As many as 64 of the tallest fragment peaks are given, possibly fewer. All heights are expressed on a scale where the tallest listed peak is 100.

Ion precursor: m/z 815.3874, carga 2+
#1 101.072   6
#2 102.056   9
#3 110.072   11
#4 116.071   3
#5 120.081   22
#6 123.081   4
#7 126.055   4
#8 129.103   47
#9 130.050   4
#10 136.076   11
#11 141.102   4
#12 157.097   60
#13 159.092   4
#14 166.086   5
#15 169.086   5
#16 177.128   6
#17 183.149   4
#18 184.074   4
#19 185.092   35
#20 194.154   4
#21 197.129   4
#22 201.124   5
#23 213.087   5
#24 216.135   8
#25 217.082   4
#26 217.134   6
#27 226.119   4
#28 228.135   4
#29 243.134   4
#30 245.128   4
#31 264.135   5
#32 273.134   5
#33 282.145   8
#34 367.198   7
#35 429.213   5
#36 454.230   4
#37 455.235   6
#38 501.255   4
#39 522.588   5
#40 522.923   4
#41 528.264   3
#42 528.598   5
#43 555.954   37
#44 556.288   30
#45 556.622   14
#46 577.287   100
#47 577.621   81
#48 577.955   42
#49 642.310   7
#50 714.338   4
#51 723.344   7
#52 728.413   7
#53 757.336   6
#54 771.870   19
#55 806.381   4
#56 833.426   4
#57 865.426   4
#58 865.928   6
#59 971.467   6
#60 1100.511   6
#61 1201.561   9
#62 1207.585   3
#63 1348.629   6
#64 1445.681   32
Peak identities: 367.198 is y3 +KGY, 454.230 is y4 +S, 642.310 is y6 +TS, 757.336 is y7 +D, 971.467 is y9 +TL, 1100.511 is y10 +E, 1201.561 is y11 +T, 1348.629 is y12 +F, 1445.681 is y13 +P, 723.344 is y13 2+, 771.870 is y14 2+ +P, 185.092 is b2 +SP, 282.145 is b3 +P, 429.213 is b4 +F, 714.338 is y13-H2O 2+, 264.135 is b3-H2O, 157.097 is a2, 806.381 is prec-H2O 2+, 102.056 is immonium E, 120.081 is immonium F, 136.076 is immonium Y
Top candidate: SPPFTETLDTSSKGY, firm
Elemental formula: C72H108N16O27
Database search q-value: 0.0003
Order not shown by the fragments: T7-L8, T10-S11, K13-Y15

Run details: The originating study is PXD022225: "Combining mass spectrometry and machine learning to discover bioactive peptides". Sample species: Mus musculus. The sample: material: brain; strain: C57BL/KS; genotype: Lepr db/+; health: lean control; time: age 15 weeks. The peptides were measured without protease digestion. The spectra were recorded with HCD fragmentation.